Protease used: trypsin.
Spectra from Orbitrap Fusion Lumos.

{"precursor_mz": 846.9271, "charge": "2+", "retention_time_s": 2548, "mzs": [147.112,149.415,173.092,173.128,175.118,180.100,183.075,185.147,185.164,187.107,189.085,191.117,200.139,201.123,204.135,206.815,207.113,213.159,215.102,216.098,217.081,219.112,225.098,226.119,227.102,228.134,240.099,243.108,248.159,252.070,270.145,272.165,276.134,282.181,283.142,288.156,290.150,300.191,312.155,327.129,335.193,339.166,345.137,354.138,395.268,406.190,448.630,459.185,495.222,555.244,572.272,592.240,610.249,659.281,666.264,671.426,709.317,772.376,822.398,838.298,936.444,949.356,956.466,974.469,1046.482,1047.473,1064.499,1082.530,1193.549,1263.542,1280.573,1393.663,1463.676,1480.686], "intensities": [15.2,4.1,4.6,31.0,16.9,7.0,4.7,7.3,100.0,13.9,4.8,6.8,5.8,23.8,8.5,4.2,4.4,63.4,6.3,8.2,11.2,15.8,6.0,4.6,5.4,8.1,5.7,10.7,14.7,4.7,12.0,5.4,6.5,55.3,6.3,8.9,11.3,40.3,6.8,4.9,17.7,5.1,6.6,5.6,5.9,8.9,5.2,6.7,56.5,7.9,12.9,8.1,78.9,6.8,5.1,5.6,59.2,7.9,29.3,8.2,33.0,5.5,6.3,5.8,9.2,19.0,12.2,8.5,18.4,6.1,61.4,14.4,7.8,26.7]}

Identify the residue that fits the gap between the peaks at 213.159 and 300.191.
Delta = 87.032; match: serine (S) (residue mass 87.032).

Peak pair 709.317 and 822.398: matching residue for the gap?
Observed difference: 113.081. Matching residue: leucine or isoleucine (L/I). Residue mass: 113.084.

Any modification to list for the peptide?
Yes, namely carbamidomethylation on C12.

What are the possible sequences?
LVSLSEQNLVDC(+57.02)STK
Est. probability: 99%

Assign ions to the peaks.
185.164 is a2, 610.249 is y5, 213.159 is b2, 1280.573 is y11, 709.317 is y6, 495.222 is y4, 282.181 is b3-H2O, 300.191 is b3, 936.444 is y8, 173.128 is int SL-CO, 822.398 is y7, 1480.686 is y13, 201.123 is int SL, 1047.473 is y9-NH3, 1193.549 is y10, 335.193 is y3, 147.112 is y1, 248.159 is y2, 1393.663 is y12, 187.107 is int VS, 1064.499 is y9, 270.145 is int SLS-H2O, 217.081 is int SE, 243.108 is int QN, 1046.482 is y9-H2O, 288.156 is int SLS, 228.134 is int NL, 592.240 is y5-H2O, 1463.676 is y13-NH3, 459.185 is int SEQN, 345.137 is int SEQ, 215.102 is int VD, 1263.542 is y11-NH3, 395.268 is b4-H2O, 200.139 is int NL-CO, 327.129 is int SEQ-H2O, 189.085 is int ST

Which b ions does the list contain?
b2 and b3.

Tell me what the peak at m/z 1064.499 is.
mz=1064.499; ion=y9; description=the last 9 residues (QNLVDCSTK), charge 1+

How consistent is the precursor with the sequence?
Using the theoretical m/z of 846.9273, one obtains an error of -0.2 ppm.

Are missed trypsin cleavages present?
None.